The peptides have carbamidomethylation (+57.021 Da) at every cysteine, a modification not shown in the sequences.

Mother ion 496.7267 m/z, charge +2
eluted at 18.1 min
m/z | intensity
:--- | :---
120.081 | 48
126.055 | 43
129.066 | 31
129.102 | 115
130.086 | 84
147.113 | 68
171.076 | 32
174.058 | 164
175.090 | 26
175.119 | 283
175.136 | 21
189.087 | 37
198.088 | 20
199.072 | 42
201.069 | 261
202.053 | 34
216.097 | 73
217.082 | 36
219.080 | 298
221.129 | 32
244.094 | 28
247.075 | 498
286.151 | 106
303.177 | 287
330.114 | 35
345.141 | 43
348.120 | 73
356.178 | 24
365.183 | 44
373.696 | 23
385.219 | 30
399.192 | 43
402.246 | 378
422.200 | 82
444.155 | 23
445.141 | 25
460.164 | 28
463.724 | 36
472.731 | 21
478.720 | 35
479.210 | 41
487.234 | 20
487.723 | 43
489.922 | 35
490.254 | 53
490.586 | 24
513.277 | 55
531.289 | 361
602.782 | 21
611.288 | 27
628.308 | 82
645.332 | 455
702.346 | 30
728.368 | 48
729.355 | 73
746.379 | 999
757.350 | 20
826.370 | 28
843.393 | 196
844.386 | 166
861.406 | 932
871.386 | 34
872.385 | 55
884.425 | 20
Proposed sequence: MDTNEVQR
Match probability: 99%
Other candidates: none in contention
Modifications: none
Monoisotopic mass: 991.4393 Da
Precursor mass error: -0.4 ppm
Share of listed intensity explained: 79%
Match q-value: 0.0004
Species: Dicentrarchus labrax
Neutral mass: 991.439 Da
Residues the ladder does not order: none
Peak labels: 175.119 [y1+]; 189.087 [internal DT-CO]; 198.088 [internal TN-H2O]; 199.072 [internal DT-H2O]; 216.097 [internal TN]; 217.082 [internal DT]; 219.080 [a2+]; 244.094 [internal NE]; 247.075 [b2+]; 286.151 [y2-NH3+]; 303.177 [y2+]; 330.114 [b3-H2O+]; 345.141 [internal TNE]; 348.120 [b3+]; 365.183 [y6-NH3++]; 373.696 [y6++]; 385.219 [y3-NH3+]; 402.246 [y3+]; 422.200 [y7-H2O++]; 444.155 [b4-H2O+]; 445.141 [b4-NH3+]; 460.164 [internal DTNE]; 487.723 [prec-H2O++]; 513.277 [y4-H2O+]; 531.289 [y4+]; 628.308 [y5-NH3+]; 645.332 [y5+]; 728.368 [y6-H2O+]; 729.355 [y6-NH3+]; 746.379 [y6+]; 843.393 [y7-H2O+]; 844.386 [y7-NH3+]; 861.406 [y7+]

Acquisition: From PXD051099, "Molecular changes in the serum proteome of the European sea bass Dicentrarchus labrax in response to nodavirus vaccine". The sample comes from Dicentrarchus labrax. Conditions of this sample: material: blood serum. Peptides were produced with trypsin as the protease. Which instrument? Orbitrap Exploris 480.